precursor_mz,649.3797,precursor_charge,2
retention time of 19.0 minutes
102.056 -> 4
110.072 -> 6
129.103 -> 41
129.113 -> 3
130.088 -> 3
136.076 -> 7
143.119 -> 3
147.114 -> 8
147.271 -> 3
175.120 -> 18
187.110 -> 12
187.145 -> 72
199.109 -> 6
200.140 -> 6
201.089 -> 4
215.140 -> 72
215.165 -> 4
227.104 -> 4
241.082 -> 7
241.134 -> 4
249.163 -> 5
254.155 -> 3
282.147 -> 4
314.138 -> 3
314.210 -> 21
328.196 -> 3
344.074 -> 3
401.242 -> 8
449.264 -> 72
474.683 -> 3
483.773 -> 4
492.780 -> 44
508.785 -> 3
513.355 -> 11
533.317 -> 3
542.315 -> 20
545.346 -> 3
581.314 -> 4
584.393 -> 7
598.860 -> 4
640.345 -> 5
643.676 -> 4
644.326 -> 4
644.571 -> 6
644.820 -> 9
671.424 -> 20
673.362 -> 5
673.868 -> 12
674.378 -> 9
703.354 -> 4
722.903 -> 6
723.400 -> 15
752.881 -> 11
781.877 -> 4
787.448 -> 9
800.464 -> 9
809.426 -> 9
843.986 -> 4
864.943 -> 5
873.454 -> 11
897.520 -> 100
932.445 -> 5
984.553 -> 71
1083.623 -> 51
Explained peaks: [(175.12, "y_1+ +R"), (513.36, "y_4+ +PIK"), (584.39, "y_5+ +A"), (671.42, "y_6+ +S"), (800.46, "y_7+ +E"), (897.52, "y_8+ +P"), (449.26, "y_8++"), (984.55, "y_9+ +S"), (492.78, "y_9++"), (1083.62, "y_10+ +V"), (542.32, "y_10++"), (598.86, "y_11++ +I"), (215.14, "b_2+ +TI"), (314.21, "b_3+ +V"), (401.24, "b_4+ +S"), (483.77, "y_9-H2O++"), (187.15, "a_2+"), (187.11, "int(VS)"), (199.11, "int(PE-CO)"), (227.10, "int(PE)"), (314.14, "int(SPE)"), (102.06, "imm E"), (129.11, "imm R")]
Putative IDs:
1) TIVSPESAPIKR: 0.99
PTMs: none | Elemental formula: C57H100N16O18 | Calculated monoisotopic mass: 1296.7402 Da | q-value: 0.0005 | Protein: Putative regulatory protein DEACI_0134 (DEACI_0134, A0A8S0WQS7) | Residues: 21-32 | Species: Acididesulfobacillus acetoxydans | Termini: one end was not made by the enzyme | Order taken from the database: P9-K11

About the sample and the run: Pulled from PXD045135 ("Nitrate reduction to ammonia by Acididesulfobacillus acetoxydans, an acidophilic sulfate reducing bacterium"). Biological source: Acididesulfobacillus acetoxydans. Conditions of this sample: strain: DSM 29876; material: cells; medium: anoxic basal medium with glycerol and yeast extract; time: mid-exponential phase; treatment: sulfate as electron acceptor (20 mM sulfate). Enzyme used for proteolysis: trypsin. Fragmentation: HCD; instrument: Orbitrap Exploris 480.